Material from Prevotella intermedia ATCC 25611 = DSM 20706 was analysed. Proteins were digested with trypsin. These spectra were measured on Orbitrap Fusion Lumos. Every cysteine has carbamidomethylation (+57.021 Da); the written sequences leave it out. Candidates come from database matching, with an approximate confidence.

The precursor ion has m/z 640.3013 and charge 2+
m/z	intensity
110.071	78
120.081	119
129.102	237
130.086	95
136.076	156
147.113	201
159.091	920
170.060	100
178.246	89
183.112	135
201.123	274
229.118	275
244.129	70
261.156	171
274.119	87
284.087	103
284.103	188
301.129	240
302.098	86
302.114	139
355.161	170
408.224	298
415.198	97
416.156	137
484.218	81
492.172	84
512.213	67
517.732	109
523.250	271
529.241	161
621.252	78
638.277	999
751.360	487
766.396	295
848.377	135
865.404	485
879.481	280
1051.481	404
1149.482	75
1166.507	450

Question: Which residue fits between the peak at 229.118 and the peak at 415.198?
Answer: Spacing 186.080 -> tryptophan (W), residue mass 186.079.

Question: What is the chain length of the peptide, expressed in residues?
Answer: Length: 10 residues.

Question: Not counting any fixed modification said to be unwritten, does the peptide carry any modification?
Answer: Yes. To be listed: deamidation on N6.

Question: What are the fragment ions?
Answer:
- y(1)+ +K, 147.113
- y(2)+ +N, 261.156
- y(3)+ +F, 408.224
- y(4)+ +D, 523.250
- y(5)+ +N[Deamidated], 638.277
- y(6)+ +I, 751.360
- y(7)+ +N, 865.404
- y(8)+ +W, 1051.481
- y(9)+ +D, 1166.507
- b(2)+ +ID, 229.118
- b(3)+ +W, 415.198
- b(4)+ +N, 529.241
- y(1)-H2O+, 129.102
- y(1)-NH3+, 130.086
- y(2)-NH3+, 244.129
- y(5)-NH3+, 621.252
- y(7)-NH3+, 848.377
- y(8)-NH3++, 517.732
- y(9)-NH3+, 1149.482
- b(4)-NH3+, 512.213
- a(2)+, 201.123
- DW-CO internal, 274.119
- WN internal, 301.129
- DW internal, 302.114
- DWN internal, 416.156
- N[Deamidated]DFN internal, 492.172
- imm F, 120.081
- imm W, 159.091

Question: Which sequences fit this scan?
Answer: IDWNIN[Deamidated]DFNK
Certainty: 99%
Next best: none found

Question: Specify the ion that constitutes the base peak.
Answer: The peak at m/z 638.277 belongs to y(5)+, i.e. the last 5 residues (NDFNK), charge 1+.

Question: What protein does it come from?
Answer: Cell envelope biogenesis protein OmpA (CTM62_09110, A0A2D3L8F9), residues 367 to 376 (shared; other genes: 12).